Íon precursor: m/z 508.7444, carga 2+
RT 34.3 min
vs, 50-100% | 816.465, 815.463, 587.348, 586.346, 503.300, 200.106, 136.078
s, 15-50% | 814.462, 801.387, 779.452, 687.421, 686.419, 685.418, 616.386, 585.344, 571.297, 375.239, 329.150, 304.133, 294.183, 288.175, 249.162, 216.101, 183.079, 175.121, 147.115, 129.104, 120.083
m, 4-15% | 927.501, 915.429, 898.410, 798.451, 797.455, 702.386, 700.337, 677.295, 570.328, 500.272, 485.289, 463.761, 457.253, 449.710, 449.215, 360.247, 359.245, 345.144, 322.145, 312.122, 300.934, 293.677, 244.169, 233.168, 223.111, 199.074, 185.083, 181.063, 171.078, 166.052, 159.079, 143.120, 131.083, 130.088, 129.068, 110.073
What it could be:
* TNTENYFK, 99%
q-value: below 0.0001; Order taken from the database: none
Matched peaks: Imm-Y at 136.078, y(6) at 801.387, y(1)-H2O at 129.104, Imm-F at 120.083, y(1) at 147.115, y(2) at 294.183, b(2) at 216.101, y(4) at 571.297, y(1)-NH3 at 130.088, y(5) at 700.337, y(7)-NH3(2+) at 449.710, y(7)-NH3 at 898.410, b(2)-NH3 at 199.074, y(7) at 915.429, y(3) at 457.253, y(7)-H2O(2+) at 449.215

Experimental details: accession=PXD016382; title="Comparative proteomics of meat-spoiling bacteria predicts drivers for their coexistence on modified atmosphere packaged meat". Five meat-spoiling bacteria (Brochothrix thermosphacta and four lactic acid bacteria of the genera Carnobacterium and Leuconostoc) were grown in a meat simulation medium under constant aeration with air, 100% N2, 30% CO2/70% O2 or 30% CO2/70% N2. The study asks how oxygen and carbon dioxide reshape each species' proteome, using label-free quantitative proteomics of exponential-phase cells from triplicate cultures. Recorded for this sample: material: bacterial cells; medium: meat simulation medium; time: exponential growth phase. enzyme=trypsin. How were the spectra acquired? On Q Exactive HF-X, using HCD.